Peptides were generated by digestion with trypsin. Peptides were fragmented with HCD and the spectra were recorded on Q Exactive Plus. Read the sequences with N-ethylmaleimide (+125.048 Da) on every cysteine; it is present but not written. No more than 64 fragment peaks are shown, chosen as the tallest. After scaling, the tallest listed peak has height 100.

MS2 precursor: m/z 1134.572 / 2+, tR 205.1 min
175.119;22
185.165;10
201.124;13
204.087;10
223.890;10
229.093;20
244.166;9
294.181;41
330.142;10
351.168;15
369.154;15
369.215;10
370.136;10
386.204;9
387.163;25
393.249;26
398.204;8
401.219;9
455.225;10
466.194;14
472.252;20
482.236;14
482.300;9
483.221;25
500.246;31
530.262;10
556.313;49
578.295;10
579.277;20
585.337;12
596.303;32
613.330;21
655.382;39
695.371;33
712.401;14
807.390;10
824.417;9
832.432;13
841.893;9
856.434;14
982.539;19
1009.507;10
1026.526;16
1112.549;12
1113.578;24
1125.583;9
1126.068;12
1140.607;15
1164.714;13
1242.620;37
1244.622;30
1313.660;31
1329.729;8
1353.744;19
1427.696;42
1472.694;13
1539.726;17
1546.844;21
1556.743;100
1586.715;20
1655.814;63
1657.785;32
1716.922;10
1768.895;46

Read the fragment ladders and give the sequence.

Precursor m/z 1134.572, charge 2+, neutral mass 2267.129 Da.

Series: y; read from: C-terminus; start: water plus a proton (19.018):
y2 294.181: +275.163 = maybe F + K; order not shown
y3 393.249: +99.068 = V
y4 556.313: +163.064 = Y
y5 655.382: +99.069 = V
y 982.539: +327.157 = an unassigned stretch
y 1113.578: +131.039 = M
y 1242.620: +129.042 = E
y 1313.660: +71.040 = A
y 1427.696: +114.036 = N
y 1556.743: +129.047 = E
y 1655.814: +99.071 = V
y 1768.895: +113.081 = L/I
Going from the last y ion to the whole peptide (MH+): 499.24 = an unassigned stretch

b series (read from the N-terminus; start 1.007, a proton):
b2 229.093: +228.086 = maybe M + P, or N + N; order not shown
b3 330.142: +101.049 = T
b4 387.163: +57.021 = G
b5 500.246: +113.083 = L/I
b6 613.330: +113.084 = L/I
b7 712.401: +99.071 = V
b 1026.526: +314.125 = maybe Q + W; order not shown

What the steps support is [gap 228.086]TGLLVENAEM[gap 327.157]VYV[gap 275.163]; they leave the rest open. Read L as L or I.

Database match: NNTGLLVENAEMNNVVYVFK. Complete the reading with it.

228.086 Da is NN, whose residues add up to 228.086.
327.157 Da is NNV, whose residues add up to 327.154.
275.163 Da is FK, whose residues add up to 275.163.
The peptide's calculated mass is 2267.126 Da.

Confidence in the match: high
Matched peaks:
- y13, 1556.743
- y14, 1655.814
- y4, 556.313
- y15, 1768.895
- y12, 1427.696
- y2, 294.181
- y5, 655.382
- y10, 1242.620
- b7-NH3, 695.371
- b6-NH3, 596.303
- b5, 500.246
- y11, 1313.660
- y3, 393.249
- b5-NH3, 483.221
- b4, 387.163
- y9, 1113.578
- b6, 613.330
- a5, 472.252
- b2, 229.093
- y8, 982.539
- y13-NH3, 1539.726
- b10, 1026.526
- b4-H2O, 369.154
- b7, 712.401
- b5-H2O, 482.236
- a6, 585.337
- precursor-NH3^2, 1126.068
- b4-NH3, 370.136
- b10-NH3, 1009.507
- b3, 330.142
- int. NTGL, 386.204
- b8-NH3, 824.417